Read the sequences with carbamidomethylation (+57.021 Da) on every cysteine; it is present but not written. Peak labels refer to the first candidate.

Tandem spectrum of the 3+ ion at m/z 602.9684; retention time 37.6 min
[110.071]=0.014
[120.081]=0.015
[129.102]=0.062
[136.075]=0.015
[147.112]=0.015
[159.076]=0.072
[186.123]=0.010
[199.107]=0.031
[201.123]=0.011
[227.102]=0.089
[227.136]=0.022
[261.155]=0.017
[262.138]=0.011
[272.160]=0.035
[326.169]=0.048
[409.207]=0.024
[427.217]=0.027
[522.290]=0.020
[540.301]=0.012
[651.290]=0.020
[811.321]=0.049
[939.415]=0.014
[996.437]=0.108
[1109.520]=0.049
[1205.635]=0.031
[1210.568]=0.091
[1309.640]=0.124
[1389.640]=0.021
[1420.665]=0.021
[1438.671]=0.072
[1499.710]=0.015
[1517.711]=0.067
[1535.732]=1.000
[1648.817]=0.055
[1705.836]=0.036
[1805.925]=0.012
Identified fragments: y1 147.112; y2 262.138; y6 651.290; y7 811.321; y8 939.415; y9 996.437; y10 1109.520; y11 1210.568; y12 1309.640; y13 1438.671; y14 1535.732; y15 1648.817; y16 1705.836; b2 159.076; b3 272.160; y1-H2O 129.102; y13-H2O 1420.665; y14-H2O 1517.711; int. GK 186.123; int. PE-CO 199.107; int. VT 201.123; int. PE 227.102; int. PEV 326.169; int. PEVT 427.217; int. PEVTI 540.301
Candidate peptides:
#1 TGLPEVTIGKCSSNTDK (confident)
Calculated mass: 1805.8829 Da; Precursor mass error: +0.2 ppm; Cleavages seen: 13 of 16; Protein's organism: Mus musculus; Order taken from the database: S12-T15

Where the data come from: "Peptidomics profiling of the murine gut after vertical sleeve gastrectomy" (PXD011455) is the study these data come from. Organism(s): Mus musculus. The study asks whether raised plasma GLP-1 and PYY after bariatric surgery come from changes in gut hormone production. Peptides were profiled in stomach, intestinal regions and pancreas of mice after vertical sleeve gastrectomy or sham surgery. Recorded for this sample: extract: 80% acetonitrile supernatant, HLB solid phase extraction, reduced and alkylated peptides. The peptides were not produced by a protease digestion step. The instrument in this experiment was Q Exactive.